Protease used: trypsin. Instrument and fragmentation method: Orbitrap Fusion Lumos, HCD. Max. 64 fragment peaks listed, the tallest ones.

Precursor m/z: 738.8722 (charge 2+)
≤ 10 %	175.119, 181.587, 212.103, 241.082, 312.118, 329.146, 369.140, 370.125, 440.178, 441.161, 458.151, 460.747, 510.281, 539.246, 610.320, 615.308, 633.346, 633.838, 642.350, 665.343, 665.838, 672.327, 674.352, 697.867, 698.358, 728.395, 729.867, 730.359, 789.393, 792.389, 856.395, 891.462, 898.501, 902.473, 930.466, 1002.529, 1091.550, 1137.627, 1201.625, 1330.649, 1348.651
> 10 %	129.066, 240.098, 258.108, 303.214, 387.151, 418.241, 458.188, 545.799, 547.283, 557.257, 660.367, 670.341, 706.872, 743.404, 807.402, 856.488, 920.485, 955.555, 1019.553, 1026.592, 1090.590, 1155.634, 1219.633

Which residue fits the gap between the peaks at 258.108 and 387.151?
They sit 129.043 apart, and that matches glutamate (E) (residue mass 129.043).

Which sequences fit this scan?
[Acetyl]-SQEAVIM[Oxidation]IEDRK
Match probability: 99%
Not ruled out: none in contention

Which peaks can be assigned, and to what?
240.098	b2-H2O
241.082	b2-NH3
258.108	b2
303.214	y2
329.146	internal QEA
369.140	b3-H2O
370.125	b3-NH3
387.151	b3
418.241	y3
440.178	b4-H2O
441.161	b4-NH3
458.188	b4
460.747	y7++
510.281	y8++
539.246	b5-H2O
545.799	y9++
547.283	y4
557.257	b5
610.320	y10++
642.350	y5-H2O
660.367	y5
665.343	y11-H2O++
665.838	y11-NH3++
670.341	b6
674.352	y11++
706.872	parent-CH4SO++
729.867	parent-H2O++
730.359	parent-NH3++
743.404	y6-CH4SO
789.393	y6-H2O
807.402	y6
856.488	y7-CH4SO
902.473	y7-H2O
920.485	y7
930.466	b8
955.555	y8-CH4SO
1002.529	y8-NH3
1019.553	y8
1026.592	y9-CH4SO
1090.590	y9
1155.634	y10-CH4SO
1201.625	y10-H2O
1219.633	y10

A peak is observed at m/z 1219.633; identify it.
The ion observed at m/z 1219.633 is y10. It represents the last 10 residues (EAVIMIEDRK), charge 1+.

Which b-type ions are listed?
b2, b3, b4, b5, b6 and b8.